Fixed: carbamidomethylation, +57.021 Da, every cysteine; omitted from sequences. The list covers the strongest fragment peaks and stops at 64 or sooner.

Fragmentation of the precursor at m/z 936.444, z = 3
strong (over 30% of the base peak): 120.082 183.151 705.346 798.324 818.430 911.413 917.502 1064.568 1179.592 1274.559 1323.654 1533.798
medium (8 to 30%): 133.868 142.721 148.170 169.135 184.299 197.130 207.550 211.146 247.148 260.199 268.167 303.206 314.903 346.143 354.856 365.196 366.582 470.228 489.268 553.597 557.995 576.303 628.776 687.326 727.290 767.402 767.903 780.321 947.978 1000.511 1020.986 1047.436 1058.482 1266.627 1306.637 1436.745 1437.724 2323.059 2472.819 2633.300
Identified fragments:
mz,ion
120.082,F immonium
183.151,internal PI-CO
211.146,internal PI
247.148,internal FV
268.167,internal PIG
303.206,y3
365.196,b3
470.228,internal PIGSD
489.268,y5
576.303,y6
628.776,b11-H2O++
687.326,y7-H2O
705.346,y7
727.290,b6
767.402,y15++
767.903,y15++ M+1
780.321,b7-H2O
798.324,b7
818.430,y8
911.413,b8
917.502,y9
1058.482,b9
1064.568,y10
1179.592,y11
1266.627,y12
1274.559,b11
1306.637,y13-NH3
1323.654,y13
1436.745,y14
1533.798,y15
Plausible peptides: {"LNHDCSALFTDPIGSDFVIESADGVK": 0.99}
PTMs: only the fixed ones
Molecular formula: C122H187N31O43S
Calculated mass: 2806.3120 Da
Share of listed intensity explained: 77%
Protein's organism: Trichoplusia ni
Neutral mass: 2806.310 Da
Residues the ladder does not order: L1-H3, D4-S6, T10-D11, A22-D23, G24-K26

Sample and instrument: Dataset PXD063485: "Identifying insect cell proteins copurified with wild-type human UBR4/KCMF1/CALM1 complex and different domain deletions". Sampled organism(s): Trichoplusia ni. Experimental condition: strain: High Five cells; material: purified recombinant human UBR4/KCMF1/CALM1 complex with copurified insect proteins; extract: HisTrap affinity and size-exclusion purification. enzyme=trypsin. Instrument used: Orbitrap Exploris 480. Fragmentation used: HCD.